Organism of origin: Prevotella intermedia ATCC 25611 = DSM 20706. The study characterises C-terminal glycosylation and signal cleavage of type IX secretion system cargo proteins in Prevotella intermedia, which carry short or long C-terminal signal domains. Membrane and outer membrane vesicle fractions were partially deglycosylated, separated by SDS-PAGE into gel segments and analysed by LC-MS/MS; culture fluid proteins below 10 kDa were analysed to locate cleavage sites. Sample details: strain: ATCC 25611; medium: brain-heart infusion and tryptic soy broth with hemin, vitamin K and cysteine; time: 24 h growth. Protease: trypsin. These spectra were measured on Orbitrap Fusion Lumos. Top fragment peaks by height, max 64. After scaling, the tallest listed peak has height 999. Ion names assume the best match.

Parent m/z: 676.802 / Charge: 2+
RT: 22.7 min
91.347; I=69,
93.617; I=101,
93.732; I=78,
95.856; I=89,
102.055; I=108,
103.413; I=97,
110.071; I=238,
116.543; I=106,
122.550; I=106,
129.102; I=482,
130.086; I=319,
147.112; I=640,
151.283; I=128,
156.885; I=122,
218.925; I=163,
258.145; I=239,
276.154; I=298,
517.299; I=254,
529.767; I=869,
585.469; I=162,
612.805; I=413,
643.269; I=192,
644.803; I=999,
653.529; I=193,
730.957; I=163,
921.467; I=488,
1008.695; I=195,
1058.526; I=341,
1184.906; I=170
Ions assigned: 147.112 y_1, 276.154 y_2, 517.299 y_4, 921.467 y_7, 1058.526 y_8, 529.767 y_8^2+, 129.102 y_1-18, 130.086 y_1-17, 258.145 y_2-18, 643.269 b_5-64, 644.803 p-64^2+, 102.055 immonium E, 110.071 immonium H
Peptide: M[Oxidation]M[Oxidation]HFQEQLEK - 99%
Elemental formula: C57H89N15O19S2; Monoisotopic mass: 1351.5901 Da; Explained intensity: 70%; Cleavages seen: 5 of 9; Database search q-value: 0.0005